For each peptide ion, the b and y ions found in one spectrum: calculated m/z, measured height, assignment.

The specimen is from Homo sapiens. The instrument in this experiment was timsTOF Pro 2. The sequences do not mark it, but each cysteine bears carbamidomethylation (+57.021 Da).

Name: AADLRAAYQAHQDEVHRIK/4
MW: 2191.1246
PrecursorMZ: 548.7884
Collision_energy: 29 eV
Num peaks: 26
258.108 47 b3
326.716 100 y5^2+
335.188 89 b7^2+
391.238 80 y6^2+
416.298 54 y3
480.749 65 b9^2+
512.780 55 y8^2+
553.357 56 y4
581.310 67 y9^2+
584.797 22 b11^2+
598.331 44 b6
616.828 44 y10^2+
652.425 30 y5
669.368 39 b7
680.858 89 y11^2+
706.339 50 b13^2+
762.389 75 y12^2+
770.861 65 b14^2+
781.468 68 y6
797.908 56 y13^2+
832.431 29 b8
833.426 69 y14^2+
896.495 50 y7
960.490 41 b9
1024.553 44 y8
1031.527 55 b10

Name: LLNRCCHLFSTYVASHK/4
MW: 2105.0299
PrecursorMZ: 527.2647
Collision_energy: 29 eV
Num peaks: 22
284.172 50 y2
352.690 38 y6^2+
371.204 52 y3
442.241 86 y4
477.723 38 b7^2+
520.264 56 y9^2+
534.266 66 b8^2+
541.309 100 y5
607.800 48 b9^2+
651.316 56 b10^2+
701.840 48 b11^2+
704.373 68 y6
805.366 54 y13^2+
817.381 28 b6
832.905 27 b13^2+
868.424 47 b14^2+
892.452 28 y8
940.438 53 y15^2+
954.440 39 b7
1039.521 36 y9
1067.524 31 b8
1214.592 40 b9

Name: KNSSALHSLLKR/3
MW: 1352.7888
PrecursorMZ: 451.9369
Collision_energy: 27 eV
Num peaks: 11
265.195 86 y4^2+
303.214 50 y2
369.698 77 b7^2+
416.298 100 y3
526.298 45 b10^2+
529.382 78 y4
613.354 66 y11^2+
616.414 43 y5
738.389 40 b7
753.473 38 y6
825.421 23 b8

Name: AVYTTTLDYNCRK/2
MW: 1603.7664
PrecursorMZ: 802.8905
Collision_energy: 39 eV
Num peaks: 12
303.214 71 y2
435.224 100 b4
577.287 68 y4
637.319 52 b6
740.351 49 y5
750.403 22 b7
855.378 94 y6
968.462 53 y7
1069.510 66 y8
1170.557 56 y9
1271.605 76 y10
1434.668 43 y11

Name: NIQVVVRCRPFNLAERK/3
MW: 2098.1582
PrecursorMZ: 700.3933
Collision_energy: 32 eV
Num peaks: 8
356.193 86 b3
554.330 76 b5
563.319 87 b9^2+
773.425 29 y12^2+
809.499 53 b7
834.462 82 b14^2+
898.983 100 b15^2+
974.542 100 y8

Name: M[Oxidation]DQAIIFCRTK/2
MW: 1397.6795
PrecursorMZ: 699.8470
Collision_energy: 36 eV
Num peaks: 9
391.128 58 b3
462.165 53 b4
575.249 73 b5
688.333 100 b6
711.361 64 y5
824.445 84 y6
937.529 75 y7
1008.566 70 y8
1136.625 53 y9

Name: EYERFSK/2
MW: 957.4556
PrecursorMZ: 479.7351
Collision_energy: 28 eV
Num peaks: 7
381.213 40 y3
537.314 38 y4
578.257 57 b4
666.357 100 y5
725.325 22 b5
812.357 66 b6
829.420 56 y6

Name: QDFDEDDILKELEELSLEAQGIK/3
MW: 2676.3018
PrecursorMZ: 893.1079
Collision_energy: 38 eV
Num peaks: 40
244.093 40 b2
317.218 41 y3
379.724 45 y7^2+
391.161 33 b3
445.277 34 y4
479.782 53 y9^2+
506.188 35 b4
516.314 44 y5
544.303 42 y10^2+
635.231 18 b5
645.357 58 y6
674.799 49 b11^2+
750.258 43 b6
758.441 56 y7
793.935 39 y14^2+
795.862 12 b13^2+
845.473 100 y8
850.477 54 y15^2+
860.383 19 b14^2+
907.019 38 y16^2+
916.925 39 b15^2+
958.557 17 y9
960.441 51 b16^2+
964.533 44 y17^2+
978.369 30 b8
1022.046 49 y18^2+
1081.505 35 b18^2+
1086.568 46 y19^2+
1087.599 32 y10
1091.453 29 b9
1117.023 31 b19^2+
1144.081 47 y20^2+
1181.053 49 b20^2+
1216.642 35 y11
1217.615 35 y21^2+
1219.548 20 b10
1266.105 40 b22^2+
1275.129 18 y22^2+
1458.769 19 y13
1461.674 29 b12

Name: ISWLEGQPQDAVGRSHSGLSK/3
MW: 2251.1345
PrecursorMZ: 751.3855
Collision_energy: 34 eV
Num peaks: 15
387.203 54 b3
404.250 43 y4
500.287 33 b4
629.329 42 b5
686.351 20 b6
719.873 47 y14^2+
812.414 100 y16^2+
812.908 43 b15^2+
814.409 47 b7
876.935 75 y17^2+
924.953 30 b17^2+
933.477 55 y18^2+
1026.516 36 y19^2+
1070.032 47 y20^2+
1098.601 21 y11

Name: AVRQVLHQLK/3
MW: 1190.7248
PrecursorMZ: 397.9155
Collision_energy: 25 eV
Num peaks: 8
388.255 60 y3
402.746 85 b7^2+
455.272 100 b4
525.314 73 y4
554.341 36 b5
638.398 76 y5
667.425 56 b6
804.484 41 b7